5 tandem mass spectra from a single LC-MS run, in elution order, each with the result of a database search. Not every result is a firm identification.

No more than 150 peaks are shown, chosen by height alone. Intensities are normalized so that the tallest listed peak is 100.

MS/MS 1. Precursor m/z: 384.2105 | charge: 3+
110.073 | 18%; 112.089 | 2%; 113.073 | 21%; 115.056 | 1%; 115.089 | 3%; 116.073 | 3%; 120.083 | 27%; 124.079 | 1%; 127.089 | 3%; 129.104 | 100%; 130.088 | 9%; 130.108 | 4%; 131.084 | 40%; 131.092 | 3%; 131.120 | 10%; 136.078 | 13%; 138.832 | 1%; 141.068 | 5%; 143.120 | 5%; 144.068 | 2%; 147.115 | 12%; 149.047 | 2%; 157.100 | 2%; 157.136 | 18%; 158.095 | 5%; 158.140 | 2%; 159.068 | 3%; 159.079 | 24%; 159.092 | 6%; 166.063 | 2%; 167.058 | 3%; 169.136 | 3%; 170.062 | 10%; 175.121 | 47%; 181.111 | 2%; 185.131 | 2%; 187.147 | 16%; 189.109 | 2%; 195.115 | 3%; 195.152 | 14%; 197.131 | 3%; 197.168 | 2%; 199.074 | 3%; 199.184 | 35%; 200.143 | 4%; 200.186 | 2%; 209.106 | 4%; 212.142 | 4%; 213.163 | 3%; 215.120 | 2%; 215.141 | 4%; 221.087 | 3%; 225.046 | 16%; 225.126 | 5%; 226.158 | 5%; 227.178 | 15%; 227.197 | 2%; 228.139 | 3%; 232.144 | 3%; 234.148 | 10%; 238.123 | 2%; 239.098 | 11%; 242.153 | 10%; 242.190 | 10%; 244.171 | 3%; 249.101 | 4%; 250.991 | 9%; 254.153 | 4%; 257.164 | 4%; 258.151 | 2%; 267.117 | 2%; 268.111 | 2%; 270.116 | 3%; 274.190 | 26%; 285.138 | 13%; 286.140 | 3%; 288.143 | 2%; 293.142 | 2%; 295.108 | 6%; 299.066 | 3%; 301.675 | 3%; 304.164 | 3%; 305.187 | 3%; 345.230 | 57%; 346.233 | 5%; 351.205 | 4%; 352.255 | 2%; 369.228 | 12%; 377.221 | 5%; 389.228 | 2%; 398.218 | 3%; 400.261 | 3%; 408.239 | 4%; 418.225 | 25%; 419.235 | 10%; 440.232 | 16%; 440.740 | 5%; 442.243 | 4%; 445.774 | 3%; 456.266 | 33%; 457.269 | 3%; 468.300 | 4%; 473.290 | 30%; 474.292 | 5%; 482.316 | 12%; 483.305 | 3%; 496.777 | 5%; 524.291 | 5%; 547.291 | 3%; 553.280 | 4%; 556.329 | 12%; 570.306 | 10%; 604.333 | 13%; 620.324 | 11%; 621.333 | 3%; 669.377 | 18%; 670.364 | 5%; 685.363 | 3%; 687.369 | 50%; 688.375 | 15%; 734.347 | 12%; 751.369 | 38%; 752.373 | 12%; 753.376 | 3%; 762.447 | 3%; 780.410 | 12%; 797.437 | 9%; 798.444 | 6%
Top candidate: GTIKM(ox)MQAVR
How sure: 0.80
Other contenders: GTIKMM(ox)QAVR (confidence 0.20)
The fragments leave the site open.
Annotation for the first candidate: Imm-R-NH3 at 112.089, a2+ at 131.084, b2-H2O+ at 141.068, y1-NH3+ at 158.095, b2+ at 159.079, y1+ at 175.121, a3+ at 244.171, b3-H2O+ at 254.153, y2-NH3+ at 257.164, y2+ at 274.190, y3+ at 345.230, y3+ M+1 at 346.233, int(IKM(ox)) at 389.228, b4+ at 400.261, y7-CH4SO++ at 408.239, y7++ at 440.232, y4-NH3+ at 456.266, y4-NH3+ M+1 at 457.269, y4+ at 473.290, y4+ M+1 at 474.292, y8++ at 496.777, y5+ at 604.333, y6-CH4SO+ at 687.369, y6-CH4SO+ M+1 at 688.375, y6-NH3+ at 734.347, y6+ at 751.369, y6+ M+1 at 752.373, y6+ M+2 at 753.376

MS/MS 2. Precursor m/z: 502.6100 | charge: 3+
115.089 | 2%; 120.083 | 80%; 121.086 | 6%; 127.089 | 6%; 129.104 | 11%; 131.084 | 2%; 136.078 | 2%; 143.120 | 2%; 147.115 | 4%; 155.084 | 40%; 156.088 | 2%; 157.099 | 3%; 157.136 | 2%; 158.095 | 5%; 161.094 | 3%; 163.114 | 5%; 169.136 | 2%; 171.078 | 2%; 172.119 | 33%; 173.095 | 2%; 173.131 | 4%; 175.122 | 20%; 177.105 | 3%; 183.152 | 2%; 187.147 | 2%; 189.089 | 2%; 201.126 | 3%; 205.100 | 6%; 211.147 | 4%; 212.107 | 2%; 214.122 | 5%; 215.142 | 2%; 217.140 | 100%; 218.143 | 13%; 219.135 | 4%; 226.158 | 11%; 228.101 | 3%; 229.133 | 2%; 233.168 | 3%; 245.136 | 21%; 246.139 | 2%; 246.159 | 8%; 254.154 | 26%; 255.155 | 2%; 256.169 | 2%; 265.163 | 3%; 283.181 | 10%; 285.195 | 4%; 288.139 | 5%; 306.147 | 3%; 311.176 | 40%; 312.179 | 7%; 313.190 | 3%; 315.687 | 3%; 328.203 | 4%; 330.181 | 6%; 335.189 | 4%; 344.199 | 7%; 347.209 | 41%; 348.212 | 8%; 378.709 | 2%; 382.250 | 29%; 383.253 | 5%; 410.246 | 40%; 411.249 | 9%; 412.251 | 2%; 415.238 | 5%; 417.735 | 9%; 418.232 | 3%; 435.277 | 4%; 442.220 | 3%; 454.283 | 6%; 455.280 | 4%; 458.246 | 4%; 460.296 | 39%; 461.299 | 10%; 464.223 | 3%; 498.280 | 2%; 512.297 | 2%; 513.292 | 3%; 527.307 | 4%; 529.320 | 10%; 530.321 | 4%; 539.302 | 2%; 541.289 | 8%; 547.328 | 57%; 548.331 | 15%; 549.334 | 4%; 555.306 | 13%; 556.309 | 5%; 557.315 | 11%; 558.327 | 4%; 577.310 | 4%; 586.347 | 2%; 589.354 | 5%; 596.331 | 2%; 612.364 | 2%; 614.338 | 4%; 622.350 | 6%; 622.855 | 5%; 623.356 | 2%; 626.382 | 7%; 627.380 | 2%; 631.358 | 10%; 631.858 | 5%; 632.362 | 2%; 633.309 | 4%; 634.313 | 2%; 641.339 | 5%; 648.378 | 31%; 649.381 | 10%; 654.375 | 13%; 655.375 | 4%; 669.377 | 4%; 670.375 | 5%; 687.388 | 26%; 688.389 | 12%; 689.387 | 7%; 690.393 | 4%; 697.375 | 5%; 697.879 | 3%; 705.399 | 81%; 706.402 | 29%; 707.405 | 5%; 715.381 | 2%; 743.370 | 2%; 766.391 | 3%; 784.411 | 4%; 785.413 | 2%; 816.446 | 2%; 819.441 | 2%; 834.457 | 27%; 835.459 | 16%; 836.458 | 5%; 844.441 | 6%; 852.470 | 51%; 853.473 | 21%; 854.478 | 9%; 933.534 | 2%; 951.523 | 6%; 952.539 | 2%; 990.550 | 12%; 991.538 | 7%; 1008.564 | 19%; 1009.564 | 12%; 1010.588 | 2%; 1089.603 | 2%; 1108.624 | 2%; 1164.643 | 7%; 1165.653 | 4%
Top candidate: MLPGVGVFGTSLTAR
How sure: 0.90
Modifications: none | Error: +0.7 ppm | Explained intensity: 81%
Annotation: Imm-F at 120.083, Imm-F M+1 at 121.086, int(PG-CO) at 127.089, int(GV-CO) at 129.104, int(PG) at 155.084, int(PG) M+1 at 156.088, int(GV) at 157.099, y1-NH3+ at 158.095, int(TS-CO) at 161.094, int(TS-H2O) at 171.078, int(TA) at 173.095, int(SL-CO) at 173.131, y1+ at 175.122, int(FG-CO) at 177.105, int(LP-CO) at 183.152, int(LT-CO) at 187.147, int(TS) at 189.089, int(SL) at 201.126, int(FG) at 205.100, int(LP) at 211.147, int(GVG) at 214.122, int(LT) at 215.142, a2+ at 217.140, a2+ M+1 at 218.143, y2-NH3+ at 229.133, b2+ at 245.136, b2+ M+1 at 246.139, y2+ at 246.159, int(PGV) at 254.154, int(PGV) M+1 at 255.155, int(VGV) at 256.169, y5-H2O++ at 265.163, int(FGT-H2O) at 288.139, int(FGT) at 306.147, int(PGVG) at 311.176, int(PGVG) M+1 at 312.179, int(GVGV) at 313.190, y6-H2O++ at 315.687, y3-NH3+ at 330.181, y7-H2O++ at 344.199, y3+ at 347.209, y3+ M+1 at 348.212, int(PGVGV) at 410.246, int(PGVGV) M+1 at 411.249, int(PGVGV) M+2 at 412.251, y8-H2O++ at 417.735, y8-H2O++ M+1 at 418.232, y4+ at 460.296, y4+ M+1 at 461.299, b5+ at 498.280, a6+ at 527.307, y5-H2O+ at 529.320, y5-H2O+ M+1 at 530.321, y5+ at 547.328, y5+ M+1 at 548.331, y5+ M+2 at 549.334, b6+ at 555.306, b6+ M+1 at 556.309, int(PGVGVF) at 557.315, y13-H2O++ at 622.350, y13-H2O++ M+1 at 622.855, y13-H2O++ M+2 at 623.356, a7+ at 626.382, a7+ M+1 at 627.380, y13++ at 631.358, y13++ M+1 at 631.858, y13++ M+2 at 632.362, y6+ at 648.378, y6+ M+1 at 649.381, b7+ at 654.375, b7+ M+1 at 655.375, y7-H2O+ at 687.388, y7-H2O+ M+1 at 688.389, y7-H2O+ M+2 at 689.387, y7-H2O+ M+3 at 690.393, y7+ at 705.399, y7+ M+1 at 706.402, y7+ M+2 at 707.405, y8-H2O+ at 834.457, y8-H2O+ M+1 at 835.459, y8-H2O+ M+2 at 836.458, y8+ at 852.470, y8+ M+1 at 853.473, y8+ M+2 at 854.478, y9-H2O+ at 933.534, y10-H2O+ at 990.550, y10-NH3+ at 991.538, y10+ at 1008.564, y10+ M+1 at 1009.564

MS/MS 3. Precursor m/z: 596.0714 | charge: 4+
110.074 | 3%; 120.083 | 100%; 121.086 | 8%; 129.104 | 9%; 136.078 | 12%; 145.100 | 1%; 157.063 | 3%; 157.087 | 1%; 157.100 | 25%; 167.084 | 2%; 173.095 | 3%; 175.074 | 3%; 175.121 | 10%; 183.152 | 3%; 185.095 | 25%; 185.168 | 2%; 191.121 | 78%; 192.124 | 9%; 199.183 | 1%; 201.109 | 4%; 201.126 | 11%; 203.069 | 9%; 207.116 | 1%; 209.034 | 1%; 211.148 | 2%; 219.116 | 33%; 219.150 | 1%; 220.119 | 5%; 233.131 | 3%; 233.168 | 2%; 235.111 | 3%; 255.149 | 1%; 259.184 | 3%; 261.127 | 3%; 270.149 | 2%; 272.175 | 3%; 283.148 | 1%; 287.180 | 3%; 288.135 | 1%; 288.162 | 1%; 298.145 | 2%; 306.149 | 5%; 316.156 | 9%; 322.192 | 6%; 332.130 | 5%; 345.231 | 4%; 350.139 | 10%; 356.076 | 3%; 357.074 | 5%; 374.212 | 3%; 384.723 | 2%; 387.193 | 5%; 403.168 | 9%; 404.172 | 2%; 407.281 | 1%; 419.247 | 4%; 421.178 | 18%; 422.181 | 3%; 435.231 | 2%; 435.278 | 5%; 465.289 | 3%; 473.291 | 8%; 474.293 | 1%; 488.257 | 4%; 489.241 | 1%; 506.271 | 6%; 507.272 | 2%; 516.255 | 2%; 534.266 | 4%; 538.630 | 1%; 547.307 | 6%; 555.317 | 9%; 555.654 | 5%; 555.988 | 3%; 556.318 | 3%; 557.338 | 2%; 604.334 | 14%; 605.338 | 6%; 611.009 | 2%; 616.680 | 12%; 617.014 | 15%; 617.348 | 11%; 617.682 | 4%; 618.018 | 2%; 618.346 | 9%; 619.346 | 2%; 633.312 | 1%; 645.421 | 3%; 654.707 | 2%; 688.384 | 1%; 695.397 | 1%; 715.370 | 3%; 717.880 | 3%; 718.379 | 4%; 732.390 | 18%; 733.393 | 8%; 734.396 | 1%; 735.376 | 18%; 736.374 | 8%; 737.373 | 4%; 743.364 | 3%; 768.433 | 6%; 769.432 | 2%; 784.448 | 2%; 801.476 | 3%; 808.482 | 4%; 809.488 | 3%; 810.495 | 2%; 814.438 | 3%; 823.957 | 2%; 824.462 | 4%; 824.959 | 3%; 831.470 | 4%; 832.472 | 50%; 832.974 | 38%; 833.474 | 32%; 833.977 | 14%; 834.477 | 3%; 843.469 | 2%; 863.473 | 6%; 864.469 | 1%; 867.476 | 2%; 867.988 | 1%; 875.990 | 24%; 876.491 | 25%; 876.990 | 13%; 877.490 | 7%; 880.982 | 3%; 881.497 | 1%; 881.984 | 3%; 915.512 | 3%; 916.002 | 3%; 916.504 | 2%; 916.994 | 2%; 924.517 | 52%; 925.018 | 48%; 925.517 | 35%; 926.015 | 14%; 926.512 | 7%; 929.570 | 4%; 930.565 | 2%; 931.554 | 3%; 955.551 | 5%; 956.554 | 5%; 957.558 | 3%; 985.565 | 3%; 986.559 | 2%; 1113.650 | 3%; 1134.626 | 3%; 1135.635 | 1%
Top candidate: AFSDIPSPYLRGTIKMMQAVR
How sure: 0.99
Modifications: none | Error: +7.1 ppm | Explained intensity: 78%
Annotation: Imm-F at 120.083, Imm-F M+1 at 121.086, Imm-Y at 136.078, int(PS-CO) at 157.100, int(PS-H2O) at 167.084, int(SD-CO) at 175.074, y1+ at 175.121, int(IP-CO) at 183.152, int(PS) at 185.095, a2+ at 191.121, a2+ M+1 at 192.124, int(SD) at 203.069, int(FS-CO) at 207.116, int(IP) at 211.148, b2+ at 219.116, b2+ M+1 at 220.119, int(PY-CO) at 233.131, int(FS) at 235.111, int(PY) at 261.127, int(SDI-H2O) at 298.145, b3+ at 306.149, int(SDI) at 316.156, int(FSD-H2O) at 332.130, y3+ at 345.231, int(FSD) at 350.139, int(PYL) at 374.212, b4-H2O+ at 403.168, b4-H2O+ M+1 at 404.172, b4+ at 421.178, b4+ M+1 at 422.181, y4+ at 473.291, y4+ M+1 at 474.293, a5+ at 506.271, a5+ M+1 at 507.272, b5-H2O+ at 516.255, b5+ at 534.266, y14+++ at 555.317, y14+++ M+1 at 555.654, y14+++ M+2 at 555.988, y14+++ M+3 at 556.318, y5+ at 604.334, y5+ M+1 at 605.338, y16+++ at 616.680, y16+++ M+1 at 617.014, y16+++ M+2 at 617.348, y16+++ M+3 at 617.682, int(PYLRGT) at 688.384, y6+ at 735.376, y6+ M+1 at 736.374, y6+ M+2 at 737.373, b15++ at 823.957, b15++ M+1 at 824.462, b15++ M+2 at 824.959, y14++ at 832.472, y14++ M+1 at 832.974, y14++ M+2 at 833.474, y14++ M+3 at 833.977, y7+ at 863.473, y7+ M+1 at 864.469, y15-NH3++ at 867.476, y15++ at 875.990, y15++ M+1 at 876.491, y15++ M+2 at 876.990, y15++ M+3 at 877.490, y16-H2O++ at 915.512, y16-NH3++ at 916.002, y16-NH3++ M+1 at 916.504, y16++ at 924.517, y16++ M+1 at 925.018, y16++ M+2 at 925.517, y16++ M+3 at 926.015, y10+ at 1134.626, y10+ M+1 at 1135.635

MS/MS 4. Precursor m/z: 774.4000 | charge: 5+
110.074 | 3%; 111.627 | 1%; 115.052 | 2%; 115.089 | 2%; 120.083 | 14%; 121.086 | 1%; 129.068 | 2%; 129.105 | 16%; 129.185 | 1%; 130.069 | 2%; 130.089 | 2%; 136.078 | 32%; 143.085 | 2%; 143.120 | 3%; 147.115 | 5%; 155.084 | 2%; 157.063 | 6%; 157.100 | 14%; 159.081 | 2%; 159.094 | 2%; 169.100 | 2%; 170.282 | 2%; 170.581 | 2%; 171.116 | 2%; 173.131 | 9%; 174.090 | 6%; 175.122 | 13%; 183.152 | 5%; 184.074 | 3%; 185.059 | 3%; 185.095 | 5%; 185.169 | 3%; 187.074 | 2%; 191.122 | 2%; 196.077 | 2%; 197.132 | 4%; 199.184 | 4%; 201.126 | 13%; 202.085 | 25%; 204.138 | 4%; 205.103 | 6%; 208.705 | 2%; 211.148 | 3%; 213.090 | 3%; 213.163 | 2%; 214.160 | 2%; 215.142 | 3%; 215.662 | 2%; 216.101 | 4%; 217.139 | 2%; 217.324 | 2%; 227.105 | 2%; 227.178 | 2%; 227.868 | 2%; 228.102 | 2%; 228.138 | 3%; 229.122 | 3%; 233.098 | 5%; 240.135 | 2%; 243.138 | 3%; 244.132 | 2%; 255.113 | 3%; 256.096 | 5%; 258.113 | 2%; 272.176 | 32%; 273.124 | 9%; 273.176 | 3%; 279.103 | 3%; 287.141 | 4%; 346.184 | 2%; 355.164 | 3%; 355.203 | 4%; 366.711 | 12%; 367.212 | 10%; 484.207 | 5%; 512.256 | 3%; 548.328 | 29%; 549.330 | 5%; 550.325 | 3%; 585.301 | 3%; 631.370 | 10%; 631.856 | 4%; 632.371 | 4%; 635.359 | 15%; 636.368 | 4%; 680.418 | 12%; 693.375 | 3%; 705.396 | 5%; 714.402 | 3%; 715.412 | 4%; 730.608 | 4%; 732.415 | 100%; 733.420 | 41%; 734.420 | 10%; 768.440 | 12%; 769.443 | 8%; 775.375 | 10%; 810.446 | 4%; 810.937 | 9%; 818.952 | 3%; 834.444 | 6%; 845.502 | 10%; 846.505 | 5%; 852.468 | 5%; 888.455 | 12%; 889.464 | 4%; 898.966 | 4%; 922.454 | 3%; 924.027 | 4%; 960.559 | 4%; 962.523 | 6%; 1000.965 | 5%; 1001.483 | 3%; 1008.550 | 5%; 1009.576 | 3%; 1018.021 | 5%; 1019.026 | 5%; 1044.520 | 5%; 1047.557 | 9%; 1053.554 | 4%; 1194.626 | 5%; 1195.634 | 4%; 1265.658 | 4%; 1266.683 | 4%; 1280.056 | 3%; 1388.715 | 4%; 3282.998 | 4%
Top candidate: NSAPEQELLVQDATPVSNSLLPEK(ac)AFSDIPSPYLR
How sure: 0.85
Other contenders: another sequence or form (confidence 0.15)
Modifications: acetylation on K24 | Error: +1.5 ppm | Explained intensity: 57%
Annotation: Imm-F at 120.083, Imm-F M+1 at 121.086, Imm-Y at 136.078, Imm-K(ac) at 143.120, int(PS-CO) at 157.100, int(AP) at 169.100, int(SL-CO) at 173.131, a2+ at 174.090, y1+ at 175.122, int(LP-CO) at 183.152, b2-H2O+ at 184.074, b2-NH3+ at 185.059, int(PS) at 185.095, int(LV-CO) at 185.169, int(DA) at 187.074, int(PV) at 197.132, int(LL-CO) at 199.184, int(SL) at 201.126, b2+ at 202.085, int(LP) at 211.148, int(LV) at 213.163, int(EL-CO) at 215.142, int(PE) at 227.105, int(LL) at 227.178, int(VQ) at 228.138, int(DI) at 229.122, int(EL) at 243.138, b3-H2O+ at 255.113, b3-NH3+ at 256.096, int(EQ) at 258.113, b3+ at 273.124, int(PEQ) at 355.164, y6++ at 366.711, y6++ M+1 at 367.212, int(PEQE) at 484.207, y4+ at 548.328, y4+ M+1 at 549.330, y5+ at 635.359, y5+ M+1 at 636.368, y6-H2O+ at 714.402, y6+ at 732.415, y6+ M+1 at 733.420, y6+ M+2 at 734.420, y7+ at 845.502, y7+ M+1 at 846.505, y9+ at 1047.557, y10+ at 1194.626, y10+ M+1 at 1195.634

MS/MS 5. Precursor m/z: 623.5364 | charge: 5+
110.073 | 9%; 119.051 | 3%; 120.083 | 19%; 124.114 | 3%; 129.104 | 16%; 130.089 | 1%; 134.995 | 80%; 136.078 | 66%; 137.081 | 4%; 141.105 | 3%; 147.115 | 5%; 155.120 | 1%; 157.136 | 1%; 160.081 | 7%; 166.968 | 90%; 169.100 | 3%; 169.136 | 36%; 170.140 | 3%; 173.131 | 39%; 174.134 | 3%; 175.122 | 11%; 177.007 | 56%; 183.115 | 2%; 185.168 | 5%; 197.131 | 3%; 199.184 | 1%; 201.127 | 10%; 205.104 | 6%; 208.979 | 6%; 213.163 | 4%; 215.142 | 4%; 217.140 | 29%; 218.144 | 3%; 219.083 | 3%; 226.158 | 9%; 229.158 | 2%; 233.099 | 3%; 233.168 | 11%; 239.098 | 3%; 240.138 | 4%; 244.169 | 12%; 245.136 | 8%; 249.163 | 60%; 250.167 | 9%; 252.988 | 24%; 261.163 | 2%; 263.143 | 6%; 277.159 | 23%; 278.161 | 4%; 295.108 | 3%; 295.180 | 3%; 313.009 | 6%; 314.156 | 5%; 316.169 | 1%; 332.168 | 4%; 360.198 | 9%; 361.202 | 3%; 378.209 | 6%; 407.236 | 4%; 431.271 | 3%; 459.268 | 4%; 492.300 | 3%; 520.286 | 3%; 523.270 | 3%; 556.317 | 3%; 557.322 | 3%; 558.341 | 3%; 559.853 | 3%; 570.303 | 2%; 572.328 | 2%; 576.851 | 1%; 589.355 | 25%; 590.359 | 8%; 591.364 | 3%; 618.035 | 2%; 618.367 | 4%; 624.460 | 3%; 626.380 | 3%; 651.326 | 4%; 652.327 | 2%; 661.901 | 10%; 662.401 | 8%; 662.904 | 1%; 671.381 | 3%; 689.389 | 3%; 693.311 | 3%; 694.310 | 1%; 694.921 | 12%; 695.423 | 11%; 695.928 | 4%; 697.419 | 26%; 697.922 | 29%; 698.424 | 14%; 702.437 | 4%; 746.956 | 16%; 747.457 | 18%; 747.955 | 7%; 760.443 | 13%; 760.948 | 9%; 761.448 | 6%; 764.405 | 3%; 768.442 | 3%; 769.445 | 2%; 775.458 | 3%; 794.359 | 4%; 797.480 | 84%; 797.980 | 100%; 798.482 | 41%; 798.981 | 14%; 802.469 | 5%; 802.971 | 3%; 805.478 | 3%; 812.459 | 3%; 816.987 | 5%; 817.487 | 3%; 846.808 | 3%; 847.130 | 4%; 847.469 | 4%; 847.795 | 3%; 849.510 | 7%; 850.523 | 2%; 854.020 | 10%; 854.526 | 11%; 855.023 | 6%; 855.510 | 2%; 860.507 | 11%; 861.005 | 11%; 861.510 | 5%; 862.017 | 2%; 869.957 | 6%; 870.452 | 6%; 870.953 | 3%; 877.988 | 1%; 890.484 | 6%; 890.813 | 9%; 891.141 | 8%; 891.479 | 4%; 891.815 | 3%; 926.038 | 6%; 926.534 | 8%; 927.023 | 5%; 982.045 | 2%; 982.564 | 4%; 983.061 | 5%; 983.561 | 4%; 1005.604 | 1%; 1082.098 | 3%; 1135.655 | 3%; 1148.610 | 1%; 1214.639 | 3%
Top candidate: MTSAAHYYPKLMSIMGNVLRFLPAFVR
How sure: 0.90
Modifications: none | Error: +9.0 ppm | Explained intensity: 19%
Annotation: Imm-H at 110.073, Imm-F at 120.083, Imm-Y at 136.078, Imm-Y M+1 at 137.081, y1+ at 175.122, a2+ at 205.104, b2+ at 233.099, y5++ at 295.180, y4+ at 492.300, y9++ at 559.853, y5-NH3+ at 572.328, y5+ at 589.355, y5+ M+1 at 590.359, y5+ M+2 at 591.364, y12++ at 694.921, y12++ M+1 at 695.423, y12++ M+2 at 695.928, y6+ at 702.437, y13++ at 760.443, y13++ M+1 at 760.948, y13++ M+2 at 761.448, y14++ at 816.987, y14++ M+1 at 817.487, y7+ at 849.510, y15++ at 860.507, y15++ M+1 at 861.005, y15++ M+2 at 861.510, y15++ M+3 at 862.017, y17++ at 982.564, y17++ M+1 at 983.061, y17++ M+2 at 983.561

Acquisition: Organism(s): Homo sapiens. Cleaved with trypsin. The data were collected using HCD fragmentation.